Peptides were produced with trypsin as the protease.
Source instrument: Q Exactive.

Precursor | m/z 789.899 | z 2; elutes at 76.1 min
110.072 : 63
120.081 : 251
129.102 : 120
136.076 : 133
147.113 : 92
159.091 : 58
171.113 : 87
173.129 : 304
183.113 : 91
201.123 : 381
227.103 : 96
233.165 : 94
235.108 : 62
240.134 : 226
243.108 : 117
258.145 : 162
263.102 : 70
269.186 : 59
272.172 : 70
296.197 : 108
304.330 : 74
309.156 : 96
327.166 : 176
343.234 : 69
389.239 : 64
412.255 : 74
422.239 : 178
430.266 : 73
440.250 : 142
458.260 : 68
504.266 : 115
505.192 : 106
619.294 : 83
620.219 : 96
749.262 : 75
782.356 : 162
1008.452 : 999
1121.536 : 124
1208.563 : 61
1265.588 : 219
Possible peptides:
1. ISLGSLPEYDDELK: 99%
Bond coverage: 10 of 13
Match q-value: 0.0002
Precursor neutral mass: 1577.783 Da
Ion assignments:
129.102,y1-H2O
136.076,Imm-Y
147.113,y1
171.113,int(LG)
173.129,a2
183.113,b2-H2O
201.123,b2
227.103,int(PE)
240.134,int(SLG-H2O)
258.145,int(SLG)
296.197,b3-H2O
389.239,y3
430.266,a5
440.250,b5-H2O
458.260,b5
504.266,y4
505.192,int(PEYD)
619.294,y5
620.219,int(PEYDD)
749.262,int(PEYDDE)
782.356,y6
1008.452,y8
1121.536,y9
1208.563,y10
1265.588,y11